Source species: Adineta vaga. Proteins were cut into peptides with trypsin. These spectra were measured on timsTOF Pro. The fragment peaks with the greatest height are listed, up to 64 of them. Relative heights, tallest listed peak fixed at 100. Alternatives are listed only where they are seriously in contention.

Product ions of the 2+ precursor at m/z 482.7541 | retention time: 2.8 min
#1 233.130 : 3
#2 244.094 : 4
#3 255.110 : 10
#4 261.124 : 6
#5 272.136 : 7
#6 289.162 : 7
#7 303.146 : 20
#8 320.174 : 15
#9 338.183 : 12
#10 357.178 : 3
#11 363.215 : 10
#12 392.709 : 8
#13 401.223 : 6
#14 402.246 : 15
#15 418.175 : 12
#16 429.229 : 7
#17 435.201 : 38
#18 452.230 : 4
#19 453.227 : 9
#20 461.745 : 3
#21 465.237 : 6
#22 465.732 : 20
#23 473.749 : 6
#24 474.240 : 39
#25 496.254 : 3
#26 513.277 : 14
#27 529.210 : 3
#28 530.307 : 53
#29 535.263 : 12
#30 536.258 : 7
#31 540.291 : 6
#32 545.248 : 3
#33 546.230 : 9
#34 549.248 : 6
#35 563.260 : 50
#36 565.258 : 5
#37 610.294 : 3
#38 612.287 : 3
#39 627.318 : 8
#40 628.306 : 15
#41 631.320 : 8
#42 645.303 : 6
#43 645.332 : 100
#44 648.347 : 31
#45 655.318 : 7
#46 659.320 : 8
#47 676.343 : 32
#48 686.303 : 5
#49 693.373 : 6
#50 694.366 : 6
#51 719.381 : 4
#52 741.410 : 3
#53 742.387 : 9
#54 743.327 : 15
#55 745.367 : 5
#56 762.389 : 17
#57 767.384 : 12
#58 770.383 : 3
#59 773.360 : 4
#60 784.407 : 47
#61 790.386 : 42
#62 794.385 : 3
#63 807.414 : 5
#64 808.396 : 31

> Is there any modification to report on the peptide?
None to report.

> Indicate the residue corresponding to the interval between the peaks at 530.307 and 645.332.
Here the gap is 115.025, a match for aspartate (D) with its residue mass of 115.027.

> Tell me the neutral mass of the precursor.
The expression (m/z − 1.00728) × 2 evaluates to 963.494 Da.

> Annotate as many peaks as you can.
{"y5": 645.332, "y4": 530.307, "b4": 563.260, "y6-NH3": 784.407, "b6": 790.386, "p-NH3^2+": 474.240, "b3": 435.201, "b5": 676.343, "a5": 648.347, "b2-NH3": 303.146, "a6": 762.389, "y5-NH3": 628.306, "y3": 402.246, "b2": 320.174, "y4-NH3": 513.277, "a4": 535.263, "b3-NH3": 418.175, "b4-NH3": 546.230, "b5-NH3": 659.320, "y5-H2O": 627.318, "y6-NH3^2+": 392.709, "y2-NH3": 272.136, "y2": 289.162, "y6^2+": 401.223, "p-H2O^2+": 473.749, "b6-NH3": 773.360, "int DQ": 244.094, "b4-H2O": 545.248, "int DQI": 357.178}

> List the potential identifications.
* YRDQINR (prob. 99%)